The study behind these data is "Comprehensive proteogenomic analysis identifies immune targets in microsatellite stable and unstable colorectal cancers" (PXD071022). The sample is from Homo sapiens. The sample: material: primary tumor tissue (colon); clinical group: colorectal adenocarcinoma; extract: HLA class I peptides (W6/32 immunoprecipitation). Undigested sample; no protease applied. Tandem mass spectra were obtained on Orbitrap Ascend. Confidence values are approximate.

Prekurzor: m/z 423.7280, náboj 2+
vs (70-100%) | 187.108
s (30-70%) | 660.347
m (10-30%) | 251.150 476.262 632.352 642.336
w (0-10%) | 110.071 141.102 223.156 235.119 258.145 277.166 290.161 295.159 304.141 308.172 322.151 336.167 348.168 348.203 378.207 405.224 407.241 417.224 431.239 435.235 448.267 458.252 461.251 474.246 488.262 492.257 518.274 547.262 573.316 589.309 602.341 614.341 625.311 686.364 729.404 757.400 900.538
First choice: SPHLGPAPA, probability 99%
Modified residues: none | Elemental formula: C38H59N11O11 | Bonds covered: 6 of 8 | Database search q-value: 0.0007 | Species: Homo sapiens | Measured neutral mass: 845.441 Da
Fragment matches: {"y2": 187.108, "y3": 258.145, "b3": 322.151, "b4": 435.235, "b5": 492.257, "b6": 589.309, "b6^2": 295.159, "b7": 660.347, "b8": 757.400, "b3-H2O": 304.141, "b4-H2O": 417.224, "b5-H2O": 474.246, "b7-H2O": 642.336, "a4": 407.241, "a7": 632.352, "a8": 729.404, "int HL-CO": 223.156, "int PH": 235.119, "int HL": 251.150, "int HLG": 308.172, "int PHL": 348.203, "int PHLG": 405.224, "int PHLGPA": 573.316, "immonium H": 110.071}